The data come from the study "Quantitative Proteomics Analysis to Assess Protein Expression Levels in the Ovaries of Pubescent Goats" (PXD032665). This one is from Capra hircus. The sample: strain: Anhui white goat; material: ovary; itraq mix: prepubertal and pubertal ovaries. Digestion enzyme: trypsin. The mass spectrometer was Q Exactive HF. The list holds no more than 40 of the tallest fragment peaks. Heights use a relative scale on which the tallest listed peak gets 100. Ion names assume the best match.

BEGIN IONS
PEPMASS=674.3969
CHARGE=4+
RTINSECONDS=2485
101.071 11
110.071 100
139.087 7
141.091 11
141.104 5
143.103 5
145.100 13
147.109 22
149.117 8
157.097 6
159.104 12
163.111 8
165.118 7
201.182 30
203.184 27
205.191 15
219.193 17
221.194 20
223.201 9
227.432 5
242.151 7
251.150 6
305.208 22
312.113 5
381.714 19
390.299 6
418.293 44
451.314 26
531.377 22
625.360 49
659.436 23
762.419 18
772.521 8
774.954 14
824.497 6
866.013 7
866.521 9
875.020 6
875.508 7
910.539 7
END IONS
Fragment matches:
y1 451.314
y2 625.360
y3 762.419
y3^2+ 381.714
y4 875.508
b1 418.293
b2 531.377
b3 659.436
b4 772.521
b8^2+ 774.954
b9^2+ 824.497
b10^2+ 875.020
b11^2+ 910.539
b10-H2O^2+ 866.013
a1 390.299
int LQ 242.151
int LH 251.150
int HC(pam) 312.113
immonium Q 101.071
immonium H 110.071
b10-H2O^2+ isotope 866.521
Rank 1: (itraq8)-ILQINK(itraq8)DDVTALHC(pam)K(itraq8)
Certainty: 90%
Formula: C98[13C]21H204N31[15N]3O33S; Share of listed intensity explained: 62%